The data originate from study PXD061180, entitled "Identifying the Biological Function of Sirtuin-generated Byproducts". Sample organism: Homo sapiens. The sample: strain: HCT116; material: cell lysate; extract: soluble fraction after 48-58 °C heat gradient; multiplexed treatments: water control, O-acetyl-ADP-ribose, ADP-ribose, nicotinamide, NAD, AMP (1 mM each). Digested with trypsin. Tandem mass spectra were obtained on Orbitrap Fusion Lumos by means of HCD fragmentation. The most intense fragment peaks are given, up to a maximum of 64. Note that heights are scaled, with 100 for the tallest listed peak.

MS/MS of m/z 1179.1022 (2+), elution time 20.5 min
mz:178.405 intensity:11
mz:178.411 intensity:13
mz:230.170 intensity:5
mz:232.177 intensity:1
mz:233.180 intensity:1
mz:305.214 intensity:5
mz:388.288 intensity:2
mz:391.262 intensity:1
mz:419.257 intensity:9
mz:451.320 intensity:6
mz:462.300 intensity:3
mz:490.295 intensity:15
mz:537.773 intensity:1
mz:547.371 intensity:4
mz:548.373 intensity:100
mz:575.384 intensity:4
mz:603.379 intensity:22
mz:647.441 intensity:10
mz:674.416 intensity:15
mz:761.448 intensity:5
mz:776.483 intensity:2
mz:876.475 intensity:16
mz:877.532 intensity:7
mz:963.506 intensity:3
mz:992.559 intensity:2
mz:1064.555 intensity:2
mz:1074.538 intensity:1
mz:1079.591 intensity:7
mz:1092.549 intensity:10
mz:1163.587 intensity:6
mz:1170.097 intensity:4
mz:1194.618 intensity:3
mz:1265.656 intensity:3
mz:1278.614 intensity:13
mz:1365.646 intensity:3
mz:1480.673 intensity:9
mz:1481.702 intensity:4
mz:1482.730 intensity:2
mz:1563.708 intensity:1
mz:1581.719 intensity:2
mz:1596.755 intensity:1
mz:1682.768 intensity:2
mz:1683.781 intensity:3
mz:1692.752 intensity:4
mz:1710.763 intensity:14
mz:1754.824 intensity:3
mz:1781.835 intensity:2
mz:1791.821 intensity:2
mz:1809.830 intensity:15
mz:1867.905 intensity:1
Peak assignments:
* 451.320 = y1
* 548.373 = y2
* 647.441 = y3
* 776.483 = y4
* 877.532 = y5
* 992.559 = y6
* 1079.591 = y7
* 1194.618 = y8
* 1265.656 = y9
* 1596.755 = y12
* 1683.781 = y13
* 1754.824 = y14
* 1867.905 = y15
* 419.257 = b1
* 490.295 = b2
* 603.379 = b3
* 674.416 = b4
* 761.448 = b5
* 876.475 = b6
* 963.506 = b7
* 1092.549 = b8
* 1163.587 = b9
* 1278.614 = b10
* 1365.646 = b11
* 1480.673 = b12
* 1581.719 = b13
* 1710.763 = b14
* 1809.830 = b15
* 1074.538 = b8-H2O
* 1563.708 = b13-H2O
* 1692.752 = b14-H2O
* 1791.821 = b15-H2O
* 391.262 = a1
* 462.300 = a2
* 575.384 = a3
* 1064.555 = a8
* 1682.768 = a14
* 1781.835 = a15
* 1170.097 = p-H2O(2+)
* 305.214 = intact tag
Putative IDs:
* (+304.21)-NAIASDSEADSDTEVPK(+304.21) (confidence 0.99)
Modifications: a TMTpro tag on the N-terminus and a TMTpro tag on K17 | Elemental formula: C86[13C]14H163N21[15N]4O39 | Observed mass: 2356.190 Da | Residues the ladder does not order: none